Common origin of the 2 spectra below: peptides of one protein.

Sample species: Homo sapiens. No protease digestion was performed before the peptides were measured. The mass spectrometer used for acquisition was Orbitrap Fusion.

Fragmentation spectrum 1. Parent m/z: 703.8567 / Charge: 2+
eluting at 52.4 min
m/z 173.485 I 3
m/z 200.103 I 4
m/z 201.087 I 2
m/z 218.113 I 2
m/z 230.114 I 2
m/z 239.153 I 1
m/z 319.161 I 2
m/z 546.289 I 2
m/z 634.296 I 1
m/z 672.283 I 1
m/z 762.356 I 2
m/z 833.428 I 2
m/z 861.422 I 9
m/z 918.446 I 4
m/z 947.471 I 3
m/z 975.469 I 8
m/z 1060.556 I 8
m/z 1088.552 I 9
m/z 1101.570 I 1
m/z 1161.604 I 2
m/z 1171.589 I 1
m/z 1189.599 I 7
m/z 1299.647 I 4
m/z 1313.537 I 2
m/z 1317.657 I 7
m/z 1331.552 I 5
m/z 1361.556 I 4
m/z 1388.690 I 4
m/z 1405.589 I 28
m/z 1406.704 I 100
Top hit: ASFGRDAGVGGLTQA - 99%
Ions assigned:
200.103 y2-H2O
201.087 y2-NH3
218.113 y2
319.161 y3
546.289 y6
634.296 b6
762.356 b8
833.428 a9
861.422 b9
918.446 b10
947.471 a11
975.469 b11
1060.556 a12
1088.552 b12
1101.570 y12
1161.604 a13
1171.589 b13-H2O
1189.599 b13
1299.647 b14-H2O
1317.657 b14
1406.704 precursor

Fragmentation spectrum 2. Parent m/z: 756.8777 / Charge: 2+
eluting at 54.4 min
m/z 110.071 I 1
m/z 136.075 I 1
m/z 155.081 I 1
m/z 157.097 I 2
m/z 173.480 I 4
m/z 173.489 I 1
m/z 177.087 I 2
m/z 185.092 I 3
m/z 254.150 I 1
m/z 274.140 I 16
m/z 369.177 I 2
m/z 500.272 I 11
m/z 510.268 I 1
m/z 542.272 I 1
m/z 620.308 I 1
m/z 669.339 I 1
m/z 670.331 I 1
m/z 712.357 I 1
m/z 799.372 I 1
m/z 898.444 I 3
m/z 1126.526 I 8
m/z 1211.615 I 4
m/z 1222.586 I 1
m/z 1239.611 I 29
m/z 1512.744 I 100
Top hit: YQLHGAEVNGGLPSA - 99%
Ions assigned:
110.071 imm H
136.075 imm Y
177.087 y2
274.140 y3
542.272 b4
620.308 b12++
670.331 b6
712.357 b14++
799.372 b7
898.444 b8
1126.526 b11
1211.615 a12
1222.586 b12-NH3
1239.611 b12
1512.744 precursor

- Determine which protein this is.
  Transcription factor E2-alpha (TCF3, P15923).

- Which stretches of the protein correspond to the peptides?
  ASFGRDAGVGGLTQA (109-123), YQLHGAEVNGGLPSA (276-290).

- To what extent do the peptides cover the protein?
  Residues covered: 30; residues in the protein: 654; coverage: 5%.